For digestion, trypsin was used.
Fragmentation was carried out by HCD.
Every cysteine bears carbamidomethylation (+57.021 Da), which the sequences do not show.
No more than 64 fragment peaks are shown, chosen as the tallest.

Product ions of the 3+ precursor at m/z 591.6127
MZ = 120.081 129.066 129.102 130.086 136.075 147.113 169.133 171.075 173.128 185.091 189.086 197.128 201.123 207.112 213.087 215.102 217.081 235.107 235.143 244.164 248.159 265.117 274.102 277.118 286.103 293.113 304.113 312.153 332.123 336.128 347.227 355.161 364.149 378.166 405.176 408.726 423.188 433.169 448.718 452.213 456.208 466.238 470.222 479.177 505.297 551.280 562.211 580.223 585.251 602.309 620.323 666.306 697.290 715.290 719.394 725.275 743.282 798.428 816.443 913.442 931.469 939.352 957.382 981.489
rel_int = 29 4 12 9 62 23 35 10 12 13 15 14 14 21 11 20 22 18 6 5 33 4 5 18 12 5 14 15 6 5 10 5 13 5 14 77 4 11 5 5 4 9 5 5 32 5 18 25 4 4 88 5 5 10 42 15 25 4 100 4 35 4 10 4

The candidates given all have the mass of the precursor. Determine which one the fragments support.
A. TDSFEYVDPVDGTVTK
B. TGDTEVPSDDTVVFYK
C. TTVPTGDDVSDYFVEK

Answer: A
Matches (b and y ions) = 15 for A, 2 for B and 1 for C.

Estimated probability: 99%
Identified fragments: Imm-F (120.08), y1-H2O+ (129.10), y1-NH3+ (130.09), Imm-Y (136.08), y1+ (147.11), PV-CO internal (169.13), TV-CO internal (173.13), DP-CO internal (185.09), a2+ (189.09), PV internal (197.13), TV internal (201.12), SF-CO internal (207.11), DP internal (213.09), VD internal (215.10), b2+ (217.08), SF internal (235.11), y2+ (248.16), EY-CO internal (265.12), DGT internal (274.10), FE internal (277.12), b3-H2O+ (286.10), EY internal (293.11), b3+ (304.11), VDP internal (312.15), y3+ (347.23), SFE internal (364.15), YVD internal (378.17), y8++ (408.73), b4-H2O+ (433.17), y9++ (466.24), PVDGT internal (470.22), DSFE internal (479.18), y5+ (505.30), b5-H2O+ (562.21), b5+ (580.22), y6-H2O+ (602.31), y6+ (620.32), a6+ (715.29), y7+ (719.39), b6-H2O+ (725.28), b6+ (743.28), y8-H2O+ (798.43), y8+ (816.44), y9+ (931.47), b8+ (957.38)